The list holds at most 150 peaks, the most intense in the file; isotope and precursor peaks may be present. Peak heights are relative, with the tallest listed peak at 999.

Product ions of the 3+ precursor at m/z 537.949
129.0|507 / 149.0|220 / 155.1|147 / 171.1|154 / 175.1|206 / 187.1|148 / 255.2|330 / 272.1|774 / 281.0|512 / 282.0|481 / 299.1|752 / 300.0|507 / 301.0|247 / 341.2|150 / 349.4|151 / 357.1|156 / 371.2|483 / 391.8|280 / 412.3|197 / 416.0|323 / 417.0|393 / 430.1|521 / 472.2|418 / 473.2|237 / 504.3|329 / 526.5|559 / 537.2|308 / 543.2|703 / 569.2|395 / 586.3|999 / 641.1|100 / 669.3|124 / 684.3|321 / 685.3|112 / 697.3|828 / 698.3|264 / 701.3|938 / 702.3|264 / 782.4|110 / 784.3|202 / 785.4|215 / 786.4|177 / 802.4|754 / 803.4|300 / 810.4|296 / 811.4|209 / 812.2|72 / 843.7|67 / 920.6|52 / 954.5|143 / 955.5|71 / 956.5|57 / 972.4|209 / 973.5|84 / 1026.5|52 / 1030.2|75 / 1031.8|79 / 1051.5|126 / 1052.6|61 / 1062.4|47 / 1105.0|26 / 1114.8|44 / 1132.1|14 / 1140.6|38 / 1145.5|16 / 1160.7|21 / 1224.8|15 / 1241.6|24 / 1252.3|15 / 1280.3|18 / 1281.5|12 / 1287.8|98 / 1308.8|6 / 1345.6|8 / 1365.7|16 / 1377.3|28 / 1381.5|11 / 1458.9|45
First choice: GEKDIPGLTDNTVPR, 0.99
Bonds covered: 12 of 14 | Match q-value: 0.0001 | Precursor neutral mass: 1610.825 Da
Peak annotations: [(149.0, "b3-H2O 2+"), (175.1, "y1"), (187.1, "b2"), (272.1, "y2"), (349.4, "b7 2+"), (371.2, "y3"), (430.1, "b4"), (472.2, "y4"), (543.2, "b5"), (569.2, "y5-NH3"), (586.3, "y5"), (669.3, "a7"), (684.3, "y6-NH3"), (685.3, "y6-NH3 iso1"), (697.3, "b7"), (698.3, "b7 iso1"), (701.3, "y6"), (702.3, "y6 iso1"), (782.4, "a8"), (784.3, "y7-H2O"), (785.4, "y7-NH3"), (802.4, "y7"), (803.4, "y7 iso1"), (810.4, "b8"), (954.5, "y9-H2O"), (972.4, "y9"), (973.5, "y9 iso1"), (1026.5, "b10"), (1051.5, "y10-H2O"), (1052.6, "y10-H2O iso1"), (1140.6, "b11"), (1241.6, "b12")]

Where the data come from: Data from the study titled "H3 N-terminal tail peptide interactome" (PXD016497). This sample is of Xenopus laevis origin. Sample conditions: material: egg extract; extract: biotinylated H3.3 N-terminal tail peptide pull-down, streptavidin beads. The digesting enzyme was trypsin. Instrument used: Orbitrap Fusion. Fragmentation used: HCD. Fragment tolerance: 0.5 m/z.